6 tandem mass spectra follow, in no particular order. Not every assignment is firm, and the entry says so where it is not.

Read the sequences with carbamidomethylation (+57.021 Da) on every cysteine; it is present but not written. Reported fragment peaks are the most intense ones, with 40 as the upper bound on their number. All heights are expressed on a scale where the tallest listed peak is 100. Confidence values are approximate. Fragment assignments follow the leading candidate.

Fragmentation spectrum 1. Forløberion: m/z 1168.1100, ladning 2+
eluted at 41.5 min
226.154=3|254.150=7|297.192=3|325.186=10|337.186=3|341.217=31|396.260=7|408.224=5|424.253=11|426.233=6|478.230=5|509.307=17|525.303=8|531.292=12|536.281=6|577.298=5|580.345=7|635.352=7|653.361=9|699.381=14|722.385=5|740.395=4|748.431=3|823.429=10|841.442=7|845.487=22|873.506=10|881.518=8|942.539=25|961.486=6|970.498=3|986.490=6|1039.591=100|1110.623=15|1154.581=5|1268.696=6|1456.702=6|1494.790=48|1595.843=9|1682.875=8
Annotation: 341.217 -> y3 +PPK, 509.307 -> y5 +PA, 580.345 -> y6 +A, 748.431 -> y8 +PA, 845.487 -> y9 +P, 942.539 -> y10 +P, 1039.591 -> y11 +P, 1110.623 -> y12 +A, 1268.696 -> y14 +GT, 1494.790 -> y16 +PE, 1595.843 -> y17 +T, 1682.875 -> y18 +S, 254.150 -> b3 +GPV, 325.186 -> b4 +A, 424.253 -> b5 +V, 525.303 -> b6 +T, 653.361 -> b8 +GA, 740.395 -> b9 +S, 841.442 -> b10 +T, 635.352 -> b8-H2O, 722.385 -> b9-H2O, 823.429 -> b10-H2O, 226.154 -> a3, 297.192 -> a4, 396.260 -> a5, 337.186 -> int PPAA, 408.224 -> int PAAPA, 531.292 -> int PPPPAA
Likeliest peptide: GPVAVTGASTPEGTAPPPPAAPAPPK - probable, 90%

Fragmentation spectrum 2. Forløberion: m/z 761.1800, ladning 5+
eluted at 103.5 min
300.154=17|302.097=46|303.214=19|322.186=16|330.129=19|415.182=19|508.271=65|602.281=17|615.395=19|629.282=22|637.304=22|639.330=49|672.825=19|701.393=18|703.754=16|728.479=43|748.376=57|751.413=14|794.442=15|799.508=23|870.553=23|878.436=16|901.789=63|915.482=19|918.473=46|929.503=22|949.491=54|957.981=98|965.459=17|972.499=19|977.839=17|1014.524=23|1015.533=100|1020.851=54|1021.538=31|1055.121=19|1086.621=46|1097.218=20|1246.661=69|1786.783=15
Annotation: 303.214 -> y2 +RK, 615.395 -> y5 +QAI, 728.479 -> y6 +L, 799.508 -> y7 +A, 870.553 -> y8 +A, 1086.621 -> y10 +SE, 1246.661 -> y11 +C, 751.413 -> y14++ +AAL, 929.503 -> y18++, 878.436 -> y25+++, 977.839 -> y28+++ +QVA, 1020.851 -> y29+++ +E, 300.154 -> b3 +LAD, 415.182 -> b4 +D, 629.282 -> b6 +VD, 302.097 -> int ADD, 330.129 -> int DDV
Likeliest peptide: LADDVDLEQVAN(deam)ETHGHVGADLAALCSEAALQAIRK - uncertain, 45% / LADDVDLEQ(deam)VANETHGHVGADLAALCSEAALQAIRK - outside chance, 35% / LADDVDLEQVANETHGHVGADLAALCSEAALQAIRK picked at isotope +1 - outside chance, 10%

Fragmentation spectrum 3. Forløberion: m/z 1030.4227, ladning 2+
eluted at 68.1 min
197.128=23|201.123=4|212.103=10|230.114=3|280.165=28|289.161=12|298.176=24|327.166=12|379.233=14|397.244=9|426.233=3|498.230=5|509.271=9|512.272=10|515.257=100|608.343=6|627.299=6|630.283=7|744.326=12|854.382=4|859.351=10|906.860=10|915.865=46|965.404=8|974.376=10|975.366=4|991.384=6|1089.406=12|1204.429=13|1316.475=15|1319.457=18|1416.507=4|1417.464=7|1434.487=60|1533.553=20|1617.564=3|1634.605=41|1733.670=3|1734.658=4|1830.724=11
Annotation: 289.161 -> y2 +NR, 515.257 -> y4 +PE, 630.283 -> y5 +D, 744.326 -> y6 +N, 859.351 -> y7 +D, 974.376 -> y8 +D, 1089.406 -> y9 +D, 1204.429 -> y10 +D, 1319.457 -> y11 +D, 1434.487 -> y12 +D, 1533.553 -> y13 +V, 1634.605 -> y14 +T, 1733.670 -> y15 +V, 1830.724 -> y16 +P, 915.865 -> y16++, 965.404 -> y17++ +V, 230.114 -> b2 +(carb)-SV, 327.166 -> b3 +P, 426.233 -> b4 +V, 498.230 -> y4-NH3, 1417.464 -> y12-NH3, 1617.564 -> y14-NH3, 906.860 -> y16-H2O++, 212.103 -> b2-H2O, 509.271 -> b5-H2O, 608.343 -> b6-H2O, 197.128 -> int VP, 201.123 -> int VT, 280.165 -> int PVT-H2O, 298.176 -> int PVT, 397.244 -> int VPVT, 512.272 -> int PVTVD, 627.299 -> int PVTVDD
Likeliest peptide: (carb)-SVPVTVDDDDDDNDPENR - secure, 99%

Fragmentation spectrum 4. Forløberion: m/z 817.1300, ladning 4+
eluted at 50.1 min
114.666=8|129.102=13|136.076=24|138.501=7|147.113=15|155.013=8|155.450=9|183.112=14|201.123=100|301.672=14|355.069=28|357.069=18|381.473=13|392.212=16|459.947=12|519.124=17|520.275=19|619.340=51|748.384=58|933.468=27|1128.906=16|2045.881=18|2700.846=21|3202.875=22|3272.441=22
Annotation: 147.113 -> y1 +K, 392.212 -> y4 +SSA, 520.275 -> y5 +Q, 619.340 -> y6 +V, 748.384 -> y7 +E, 933.468 -> y9 +GQ, 129.102 -> y1-H2O, 201.123 -> a2, 136.076 -> immonium Y
Likeliest peptide: DIEN(deam)QYETQITQIEHEVSSSGQEVQSSAK - outside chance, 15% / DIENQYETQITQIEHEVSSSGQEVQSSAK picked at isotope +1 - outside chance, 15% / DIENQ(deam)YETQITQIEHEVSSSGQEVQSSAK - outside chance, 10% / DIENQYETQ(deam)ITQIEHEVSSSGQEVQSSAK - outside chance, 10%

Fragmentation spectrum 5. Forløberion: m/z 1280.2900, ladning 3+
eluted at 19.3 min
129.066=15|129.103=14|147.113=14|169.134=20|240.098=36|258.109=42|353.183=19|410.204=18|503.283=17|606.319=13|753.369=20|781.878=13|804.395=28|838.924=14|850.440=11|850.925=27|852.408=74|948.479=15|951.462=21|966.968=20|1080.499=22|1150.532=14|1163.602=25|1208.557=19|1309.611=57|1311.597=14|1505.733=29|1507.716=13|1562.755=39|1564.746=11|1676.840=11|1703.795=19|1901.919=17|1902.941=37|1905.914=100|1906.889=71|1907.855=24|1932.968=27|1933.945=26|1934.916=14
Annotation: 147.113 -> y1 +K, 503.283 -> y4 +NLE, 804.395 -> y6 +WD, 951.462 -> y7 +F, 1080.499 -> y8 +E, 1208.557 -> y9 +Q, 1309.611 -> y10 +T, 1505.733 -> y12 +PV, 753.369 -> y12++, 1562.755 -> y13 +G, 781.878 -> y13++, 1932.968 -> y16 +EQL, 966.968 -> y16++, 129.103 -> a1
Likeliest peptide: (carb)-LLDNWDSVTSTFSKLREQLGPVTQEFWDNLEK - probable, 90%

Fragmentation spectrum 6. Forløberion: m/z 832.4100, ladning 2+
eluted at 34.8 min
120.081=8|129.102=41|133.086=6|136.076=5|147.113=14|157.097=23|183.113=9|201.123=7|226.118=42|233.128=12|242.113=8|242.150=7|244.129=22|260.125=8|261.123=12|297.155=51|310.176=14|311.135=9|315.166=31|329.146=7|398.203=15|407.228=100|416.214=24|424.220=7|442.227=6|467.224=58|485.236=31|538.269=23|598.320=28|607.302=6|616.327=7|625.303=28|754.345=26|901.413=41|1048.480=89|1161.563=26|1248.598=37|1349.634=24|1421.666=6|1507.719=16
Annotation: 147.113 -> y1 +K, 310.176 -> y2 +Y, 407.228 -> y3 +P, 538.269 -> y4 +M, 625.303 -> y5 +S, 754.345 -> y6 +E, 901.413 -> y7 +F, 1048.480 -> y8 +F, 1161.563 -> y9 +I, 1248.598 -> y10 +S, 1349.634 -> y11 +T, 1507.719 -> y13 +SA, 157.097 -> b1 +(carb)-I, 244.129 -> b2 +S, 315.166 -> b3 +A, 416.214 -> b4 +T, 616.327 -> b6 +SI, 226.118 -> b2-H2O, 297.155 -> b3-H2O, 398.203 -> b4-H2O, 485.236 -> b5-H2O, 598.320 -> b6-H2O, 129.102 -> a1, 183.113 -> int SI-H2O, 201.123 -> int SI, 233.128 -> int PY-CO, 242.113 -> int SAT-H2O, 260.125 -> int SAT, 261.123 -> int PY, 120.081 -> immonium F, 136.076 -> immonium Y
Likeliest peptide: (carb)-ISATSIFFESMPYK - secure, 99%

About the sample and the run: Sample organism: Homo sapiens. Cleaved with trypsin. Fragmentation by HCD.